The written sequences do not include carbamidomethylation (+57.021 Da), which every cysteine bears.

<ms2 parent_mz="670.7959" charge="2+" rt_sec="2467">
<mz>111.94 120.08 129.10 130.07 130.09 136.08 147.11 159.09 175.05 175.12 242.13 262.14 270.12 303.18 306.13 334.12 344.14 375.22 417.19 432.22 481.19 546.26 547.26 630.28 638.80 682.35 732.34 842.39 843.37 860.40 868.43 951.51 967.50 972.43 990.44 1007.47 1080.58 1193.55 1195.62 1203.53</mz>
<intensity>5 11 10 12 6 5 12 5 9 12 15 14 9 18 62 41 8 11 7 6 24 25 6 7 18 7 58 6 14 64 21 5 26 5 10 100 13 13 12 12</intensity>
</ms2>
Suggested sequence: M(+15.99)WFQWNEQR
Conf.: 0.99
Chemical formula: C61H81N17O16S
Theoretical neutral mass: 1339.5768 Da
Bond coverage: 8 of 8
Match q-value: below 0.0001
Ion assignments:
* 175.12 = y1
* 303.18 = y2
* 432.22 = y3
* 546.26 = y4
* 732.34 = y5
* 860.40 = y6
* 1007.47 = y7
* 1193.55 = y8
* 334.12 = b2
* 481.19 = b3
* 842.39 = y6-H2O
* 843.37 = y6-NH3
* 990.44 = y7-NH3
* 270.12 = b2-CH4SO
* 417.19 = b3-CH4SO
* 306.13 = a2
* 638.80 = parent-CH4SO++
* 120.08 = F immonium
* 159.09 = W immonium

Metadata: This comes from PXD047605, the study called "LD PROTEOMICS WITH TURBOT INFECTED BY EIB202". Source species: Scophthalmus maximus. Experimental condition: material: liver lipid droplets; time: 48 hours post-injection; treatment: PBS injection (control). Protein digestion was performed with trypsin. Setup: Q Exactive HF, HCD.